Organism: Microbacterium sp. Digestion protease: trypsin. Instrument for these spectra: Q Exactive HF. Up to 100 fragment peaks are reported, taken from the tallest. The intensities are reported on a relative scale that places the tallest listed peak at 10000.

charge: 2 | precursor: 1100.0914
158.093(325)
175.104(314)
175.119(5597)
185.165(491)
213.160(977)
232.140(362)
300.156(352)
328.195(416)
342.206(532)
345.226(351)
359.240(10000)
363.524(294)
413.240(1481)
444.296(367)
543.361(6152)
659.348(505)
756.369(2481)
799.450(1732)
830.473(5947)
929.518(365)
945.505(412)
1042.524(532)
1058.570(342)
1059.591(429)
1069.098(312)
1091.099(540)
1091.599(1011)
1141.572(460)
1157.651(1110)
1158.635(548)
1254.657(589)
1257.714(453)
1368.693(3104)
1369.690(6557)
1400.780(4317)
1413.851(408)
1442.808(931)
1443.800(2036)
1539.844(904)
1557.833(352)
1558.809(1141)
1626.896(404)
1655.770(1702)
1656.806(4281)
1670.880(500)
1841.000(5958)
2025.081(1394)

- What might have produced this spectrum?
  AAEVTREWVVIDATDVVLGR
How sure: 95%

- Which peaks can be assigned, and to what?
  - 1369.690: b12
- 543.361: y5
- 830.473: y8
- 175.119: y1
- 1656.806: b15
- 2025.081: b19
- 1157.651: y11
- 1091.599: precursor-17^2
- 1442.808: y13
- 1091.099: precursor-18^2
- 1042.524: b9
- 328.195: y3-17
- 945.505: y9
- 444.296: y4
- 232.140: y2
- 300.156: internal AEV
- 345.226: y3
- 1058.570: y10
- 158.093: y1-17
Another precursor seems to contribute: LVEAVMRPSTTLNTIVDALR, 2+, precursor 1100.12. Ions: b2 213.160, y3 359.240, b4 413.240, b7 799.450, y13 1400.780, b15 1626.896